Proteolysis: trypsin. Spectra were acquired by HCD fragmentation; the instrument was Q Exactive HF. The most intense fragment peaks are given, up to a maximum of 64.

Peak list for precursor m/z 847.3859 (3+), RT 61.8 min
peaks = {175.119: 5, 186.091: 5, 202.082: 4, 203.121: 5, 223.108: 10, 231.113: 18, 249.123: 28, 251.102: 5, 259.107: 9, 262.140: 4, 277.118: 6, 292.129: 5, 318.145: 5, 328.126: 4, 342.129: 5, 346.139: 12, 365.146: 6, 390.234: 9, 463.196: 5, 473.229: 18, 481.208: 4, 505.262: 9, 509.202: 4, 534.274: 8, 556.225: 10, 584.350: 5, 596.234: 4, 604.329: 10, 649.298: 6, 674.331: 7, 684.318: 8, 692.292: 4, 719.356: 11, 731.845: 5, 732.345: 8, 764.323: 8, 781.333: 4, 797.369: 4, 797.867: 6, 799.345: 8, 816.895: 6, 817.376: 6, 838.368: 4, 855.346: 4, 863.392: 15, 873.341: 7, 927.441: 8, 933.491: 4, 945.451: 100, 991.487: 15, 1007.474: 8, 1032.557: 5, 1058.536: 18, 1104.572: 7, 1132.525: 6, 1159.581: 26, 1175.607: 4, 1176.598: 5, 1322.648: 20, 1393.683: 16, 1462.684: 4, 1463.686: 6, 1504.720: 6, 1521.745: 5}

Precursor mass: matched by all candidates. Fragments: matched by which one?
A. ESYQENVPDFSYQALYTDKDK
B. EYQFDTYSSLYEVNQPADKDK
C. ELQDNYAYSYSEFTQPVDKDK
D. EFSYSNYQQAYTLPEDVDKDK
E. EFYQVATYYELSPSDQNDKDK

EFSYSNYQQAYTLPEDVDKDK, option D. Matched b and y ions by option: 4 for A, 3 for B, 4 for C, 15 for D and 5 for E.

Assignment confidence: near certain, 99%
Fragment assignments: 945.451 is y8, 249.123 is a2, 1159.581 is y10, 1322.648 is y11, 473.229 is y8++, 1058.536 is y9, 1393.683 is y12, 346.139 is b3-H2O, 719.356 is y6, 223.108 is SY-CO internal, 604.329 is y5, 556.225 is PEDVD internal, 505.262 is y4, 390.234 is y3, 259.107 is b2-H2O, 1007.474 is y17++, 927.441 is y8-H2O, 684.318 is PEDVDK internal, 873.341 is b7-H2O, 816.895 is y14-NH3++, 1132.525 is y19++, 277.118 is b2, 1504.720 is y13-NH3, 365.146 is YSN internal, 292.129 is YQ internal, 1521.745 is y13, 342.129 is PED internal, 251.102 is SY internal, 262.140 is y2, 202.082 is SN internal, 509.202 is b4-H2O, 596.234 is b5-H2O
Looks chimeric with: VMDGDALKVDDMLDR/2 at m/z 846.90, with 175.119 is y1, 534.274 is y4, 649.298 is y5, 764.323 is y6, 863.392 is y7, 991.487 is y8, 1104.572 is y9, 1175.607 is y10, 1462.684 is y13